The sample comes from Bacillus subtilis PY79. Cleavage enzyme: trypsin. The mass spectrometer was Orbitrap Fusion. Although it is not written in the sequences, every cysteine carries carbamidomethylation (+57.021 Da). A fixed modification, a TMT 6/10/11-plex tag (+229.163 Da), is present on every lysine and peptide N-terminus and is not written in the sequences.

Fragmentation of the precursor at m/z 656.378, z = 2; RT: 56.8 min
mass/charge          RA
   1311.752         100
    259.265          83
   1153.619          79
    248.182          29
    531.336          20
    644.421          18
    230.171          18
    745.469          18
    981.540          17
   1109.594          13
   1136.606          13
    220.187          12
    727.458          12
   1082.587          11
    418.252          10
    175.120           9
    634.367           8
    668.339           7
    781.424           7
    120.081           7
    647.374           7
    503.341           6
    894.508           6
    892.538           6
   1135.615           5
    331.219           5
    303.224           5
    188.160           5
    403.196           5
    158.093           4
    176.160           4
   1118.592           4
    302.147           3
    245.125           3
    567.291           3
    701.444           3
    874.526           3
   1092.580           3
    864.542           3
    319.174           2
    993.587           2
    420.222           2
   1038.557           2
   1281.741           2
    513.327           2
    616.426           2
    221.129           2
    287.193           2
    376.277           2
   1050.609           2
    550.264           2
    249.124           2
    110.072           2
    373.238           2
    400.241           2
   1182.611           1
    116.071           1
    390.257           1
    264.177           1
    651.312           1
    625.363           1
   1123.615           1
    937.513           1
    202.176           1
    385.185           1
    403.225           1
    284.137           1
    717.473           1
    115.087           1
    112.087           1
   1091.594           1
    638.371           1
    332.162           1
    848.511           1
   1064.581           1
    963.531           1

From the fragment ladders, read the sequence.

The 2+ precursor ion, m/z 656.378, has neutral mass 1310.741 Da.

Start at 19.018 (water plus a proton) and follow the y series from the C-terminus:
y1 175.120: +156.102 = R
y3 319.174: +144.054 = maybe G + S; order not shown
y4 420.222: +101.048 = T
y5 567.291: +147.069 = F
y6 668.339: +101.048 = T
y7 781.424: +113.085 = L/I
y8 894.508: +113.084 = L/I
y9 981.540: +87.032 = S
From the final y ion to the whole peptide (MH+): 330.21 = T with the terminal +229.16

Start at 1.007 (a proton) and follow the b series from the N-terminus:
b1 331.219: +330.212 = T with the terminal +229.16
b2 418.252: +87.033 = S
b3 531.336: +113.084 = L/I
b4 644.421: +113.085 = L/I
b5 745.469: +101.048 = T
b6 892.538: +147.069 = F
b7 993.587: +101.049 = T
b8 1050.609: +57.022 = G
Beyond the last b ion, up to the whole peptide (MH+, less water): 243.13 = maybe R + S; order not shown

Given the precursor mass, the b ion at 1050.609 and the y ion at 175.120 break bonds that are 87.03 apart: S

The matched sequence, TSLITFTGSR, has a theoretical mass of 1310.740 Da. The steps do not tell L from I, so the letters chosen there are not shown by the ladders.

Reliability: high
Assigned peaks: [(175.120, "y_1"), (319.174, "y_3"), (420.222, "y_4"), (567.291, "y_5"), (668.339, "y_6"), (781.424, "y_7"), (894.508, "y_8"), (981.540, "y_9"), (331.219, "b_1"), (418.252, "b_2"), (531.336, "b_3"), (644.421, "b_4"), (745.469, "b_5"), (892.538, "b_6"), (993.587, "b_7"), (1050.609, "b_8"), (158.093, "y_1-NH3"), (245.125, "y_2-NH3"), (302.147, "y_3-NH3"), (403.196, "y_4-NH3"), (550.264, "y_5-NH3"), (651.312, "y_6-NH3"), (963.531, "y_9-H2O"), (400.241, "b_2-H2O"), (513.327, "b_3-H2O"), (727.458, "b_5-H2O"), (874.526, "b_6-H2O"), (303.224, "a_1"), (390.257, "a_2"), (503.341, "a_3"), (616.426, "a_4"), (717.473, "a_5"), (864.542, "a_6"), (647.374, "precursor-H2O^2+"), (1311.752, "precursor"), (112.087, "R-NH3 immonium"), (120.081, "F immonium"), (230.171, "tag ion")]